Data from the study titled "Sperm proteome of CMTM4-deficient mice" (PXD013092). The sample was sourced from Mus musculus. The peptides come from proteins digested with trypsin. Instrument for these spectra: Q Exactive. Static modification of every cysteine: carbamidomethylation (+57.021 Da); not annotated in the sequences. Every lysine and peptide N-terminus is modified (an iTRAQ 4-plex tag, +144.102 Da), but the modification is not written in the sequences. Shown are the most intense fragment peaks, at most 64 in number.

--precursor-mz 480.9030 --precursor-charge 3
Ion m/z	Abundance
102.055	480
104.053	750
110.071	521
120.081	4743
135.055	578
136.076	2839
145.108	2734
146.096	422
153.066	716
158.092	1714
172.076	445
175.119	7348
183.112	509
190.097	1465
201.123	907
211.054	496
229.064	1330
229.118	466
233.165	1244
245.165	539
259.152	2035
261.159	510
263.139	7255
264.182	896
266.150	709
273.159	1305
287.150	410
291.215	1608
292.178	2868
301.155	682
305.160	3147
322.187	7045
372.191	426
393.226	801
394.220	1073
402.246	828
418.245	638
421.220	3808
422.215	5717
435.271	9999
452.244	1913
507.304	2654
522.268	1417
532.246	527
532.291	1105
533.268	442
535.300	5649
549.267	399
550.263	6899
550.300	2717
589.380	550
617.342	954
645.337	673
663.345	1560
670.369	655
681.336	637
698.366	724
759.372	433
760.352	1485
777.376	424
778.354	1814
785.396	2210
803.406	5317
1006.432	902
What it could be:
* FEELN(-nh3)MDLFR	75%
Neutral mass: 1439.687 Da
Fragment assignments: 102.055: E immonium, 104.053: M immonium, 120.081: F immonium, 145.108: cleaved tag, 158.092: y1-NH3, 175.119: y1, 201.123: DL-CO internal, 229.064: N(-nh3)M internal, 229.118: DL internal, 233.165: LF-CO internal, 261.159: LF internal, 264.182: a1, 292.178: b1, 305.160: y2-NH3, 322.187: y2, 393.226: a2, 418.245: y3-NH3, 421.220: b2, 435.271: y3, 522.268: a3, 532.246: b3-H2O, 532.291: y4-H2O, 533.268: y4-NH3, 550.263: b3, 550.300: y4, 645.337: b4-H2O, 663.345: b4, 681.336: y5, 778.354: y6, 1006.432: b7